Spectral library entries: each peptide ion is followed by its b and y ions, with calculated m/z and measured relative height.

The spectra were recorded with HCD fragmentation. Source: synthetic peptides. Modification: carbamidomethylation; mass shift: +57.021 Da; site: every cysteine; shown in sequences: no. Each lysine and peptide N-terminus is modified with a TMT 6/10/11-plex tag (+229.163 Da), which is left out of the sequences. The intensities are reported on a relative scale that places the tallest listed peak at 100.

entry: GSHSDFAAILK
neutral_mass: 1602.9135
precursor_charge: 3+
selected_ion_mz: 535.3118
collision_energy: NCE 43
msms:
- [256.145, 20.0, "b3++"]
- [287.192, 4.0, "b1"]
- [299.661, 13.0, "b4++"]
- [357.174, 100.0, "b5++"]
- [374.224, 15.0, "b2"]
- [376.276, 35.0, "y1"]
- [430.709, 17.0, "b6++"]
- [466.227, 10.0, "b7++"]
- [489.360, 41.0, "y2"]
- [511.283, 11.0, "b3"]
- [598.315, 2.0, "b4"]
- [602.444, 10.0, "y3"]
- [673.481, 9.0, "y4"]
- [713.342, 12.0, "b5"]
- [744.518, 3.0, "y5"]
- [860.410, 2.0, "b6"]
- [931.447, 2.0, "b7"]

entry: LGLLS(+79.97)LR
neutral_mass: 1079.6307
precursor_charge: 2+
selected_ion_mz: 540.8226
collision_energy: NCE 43
msms:
- [175.119, 100.0, "y1"]
- [288.203, 29.0, "y2"]
- [343.254, 26.0, "b1"]
- [400.276, 50.0, "b2"]
- [513.360, 91.0, "b3"]
- [626.444, 21.0, "b4"]

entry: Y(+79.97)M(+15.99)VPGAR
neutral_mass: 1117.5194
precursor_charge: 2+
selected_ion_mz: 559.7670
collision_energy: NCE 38
msms:
- [175.119, 100.0, "y1"]
- [246.156, 16.0, "y2"]
- [303.178, 6.0, "y3"]
- [400.230, 73.0, "y4"]
- [473.200, 20.0, "b1"]
- [499.299, 10.0, "y5"]
- [620.235, 17.0, "b2"]
- [646.334, 4.0, "y6"]
- [719.304, 33.0, "b3"]
- [873.378, 8.0, "b5"]
- [944.415, 7.0, "b6"]

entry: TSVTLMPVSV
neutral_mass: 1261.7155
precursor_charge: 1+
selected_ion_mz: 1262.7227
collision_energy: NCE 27
msms:
- [331.218, 2.0, "b1"]
- [401.239, 5.0, "y4"]
- [418.250, 2.0, "b2"]
- [517.318, 8.0, "b3"]
- [532.280, 2.0, "y5"]
- [618.366, 13.0, "b4"]
- [731.450, 42.0, "b5"]
- [862.491, 100.0, "b6"]
- [959.543, 2.0, "b7"]
- [1058.612, 11.0, "b8"]
- [1145.644, 6.0, "b9"]

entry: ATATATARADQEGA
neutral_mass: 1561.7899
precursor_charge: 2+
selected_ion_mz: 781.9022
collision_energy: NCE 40
msms:
- [147.076, 8.0, "y2"]
- [301.207, 55.0, "b1"]
- [402.255, 31.0, "b2"]
- [473.292, 33.0, "b3"]
- [487.285, 19.0, "b8++"]
- [522.804, 4.0, "b9++"]
- [574.340, 34.0, "b4"]
- [580.317, 100.0, "b10++"]
- [644.346, 9.0, "b11++"]
- [645.377, 37.0, "b5"]
- [708.868, 13.0, "b12++"]
- [737.378, 10.0, "b13++"]
- [817.462, 11.0, "b7"]
- [918.428, 11.0, "y9"]
- [989.465, 13.0, "y10"]
- [1090.512, 17.0, "y11"]
- [1161.549, 19.0, "y12"]
- [1262.597, 30.0, "y13"]

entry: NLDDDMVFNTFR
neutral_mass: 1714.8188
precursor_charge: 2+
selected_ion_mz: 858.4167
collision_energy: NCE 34
msms:
- [175.119, 60.0, "y1"]
- [322.187, 12.0, "y2"]
- [344.213, 63.0, "b1"]
- [423.235, 13.0, "y3"]
- [457.297, 30.0, "b2"]
- [537.278, 14.0, "y4"]
- [572.324, 57.0, "b3"]
- [684.346, 16.0, "y5"]
- [687.351, 67.0, "b4"]
- [783.415, 8.0, "y6"]
- [802.378, 100.0, "b5"]
- [914.455, 96.0, "y7"]
- [933.419, 57.0, "b6"]
- [1029.482, 61.0, "y8"]
- [1032.487, 64.0, "b7"]
- [1144.509, 47.0, "y9"]
- [1179.555, 23.0, "b8"]
- [1259.536, 20.0, "y10"]
- [1293.598, 13.0, "b9"]
- [1372.620, 21.0, "y11"]
- [1541.714, 15.0, "b11"]

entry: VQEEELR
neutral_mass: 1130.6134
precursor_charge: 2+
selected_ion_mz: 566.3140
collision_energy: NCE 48
msms:
- [175.119, 100.0, "y1"]
- [288.203, 83.0, "y2"]
- [329.239, 44.0, "b1"]
- [417.246, 15.0, "y3"]
- [457.297, 38.0, "b2"]
- [546.288, 13.0, "y4"]
- [586.340, 39.0, "b3"]
- [675.331, 4.0, "y5"]
- [715.382, 31.0, "b4"]
- [803.389, 5.0, "y6"]
- [844.425, 12.0, "b5"]

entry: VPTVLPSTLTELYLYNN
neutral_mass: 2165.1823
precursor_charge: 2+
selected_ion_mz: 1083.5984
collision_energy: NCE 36
msms:
- [133.061, 3.0, "y1"]
- [247.104, 8.0, "y2"]
- [329.239, 21.0, "b1"]
- [410.167, 3.0, "y3"]
- [527.339, 6.0, "b3"]
- [626.407, 26.0, "b4"]
- [739.492, 100.0, "b5"]
- [923.576, 6.0, "b7"]
- [1024.624, 9.0, "b8"]
- [1137.708, 5.0, "b9"]
- [1238.756, 2.0, "b10"]
- [1367.798, 4.0, "b11"]
- [1480.882, 1.0, "b12"]

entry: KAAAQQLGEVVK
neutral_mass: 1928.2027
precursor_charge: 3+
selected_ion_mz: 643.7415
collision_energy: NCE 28
msms:
- [294.218, 4.0, "b1++"]
- [329.736, 6.0, "b2++"]
- [365.255, 18.0, "b3++"]
- [376.276, 40.0, "y1"]
- [400.773, 19.0, "b4++"]
- [464.803, 52.0, "b5++"]
- [475.344, 41.0, "y2"]
- [528.832, 100.0, "b6++"]
- [574.413, 24.0, "y3"]
- [585.374, 31.0, "b7++"]
- [587.428, 5.0, "b1"]
- [613.885, 22.0, "b8++"]
- [658.465, 4.0, "b2"]
- [678.406, 38.0, "b9++"]
- [703.455, 12.0, "y4"]
- [727.940, 12.0, "b10++"]
- [729.502, 8.0, "b3"]
- [760.477, 62.0, "y5"]
- [777.474, 4.0, "b11++"]
- [800.539, 10.0, "b4"]
- [873.561, 23.0, "y6"]
- [928.598, 14.0, "b5"]
- [1001.619, 6.0, "y7"]
- [1056.657, 6.0, "b6"]
- [1129.678, 2.0, "y8"]
- [1169.741, 2.0, "b7"]
- [1200.715, 2.0, "y9"]
- [1226.762, 1.0, "b8"]
- [1271.752, 1.0, "y10"]
- [1342.789, 1.0, "y11"]
- [1355.805, 2.0, "b9"]

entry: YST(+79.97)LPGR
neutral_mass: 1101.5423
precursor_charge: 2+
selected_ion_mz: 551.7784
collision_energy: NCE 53
msms:
- [175.119, 100.0, "y1"]
- [232.140, 9.0, "y2"]
- [329.193, 57.0, "y3"]
- [393.234, 55.0, "b1"]
- [442.277, 14.0, "y4"]
- [480.266, 19.0, "b2"]

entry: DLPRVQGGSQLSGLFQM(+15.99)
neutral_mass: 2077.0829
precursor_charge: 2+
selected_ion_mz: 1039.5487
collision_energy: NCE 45
msms:
- [166.053, 20.0, "y1"]
- [294.112, 6.0, "y2"]
- [345.197, 100.0, "b1"]
- [441.180, 6.0, "y3"]
- [458.281, 45.0, "b2"]
- [555.334, 5.0, "b3"]
- [570.322, 13.0, "b9++"]
- [634.351, 55.0, "b10++"]
- [690.893, 28.0, "b11++"]
- [711.435, 7.0, "b4"]
- [734.409, 21.0, "b12++"]
- [762.920, 34.0, "b13++"]
- [810.503, 4.0, "b5"]
- [819.462, 4.0, "b14++"]
- [1139.637, 9.0, "b9"]
- [1267.696, 10.0, "b10"]
- [1380.780, 3.0, "b11"]
- [1524.833, 4.0, "b13"]

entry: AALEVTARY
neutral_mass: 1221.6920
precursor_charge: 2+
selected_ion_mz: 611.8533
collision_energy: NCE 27
msms:
- [182.081, 10.0, "y1"]
- [301.207, 30.0, "b1"]
- [372.244, 23.0, "b2"]
- [409.219, 5.0, "y3"]
- [485.328, 19.0, "b3"]
- [510.267, 5.0, "y4"]
- [521.316, 76.0, "b8++"]
- [609.336, 53.0, "y5"]
- [614.371, 100.0, "b4"]
- [713.440, 46.0, "b5"]
- [738.378, 15.0, "y6"]
- [814.487, 26.0, "b6"]
- [851.462, 18.0, "y7"]
- [885.524, 15.0, "b7"]
- [922.499, 33.0, "y8"]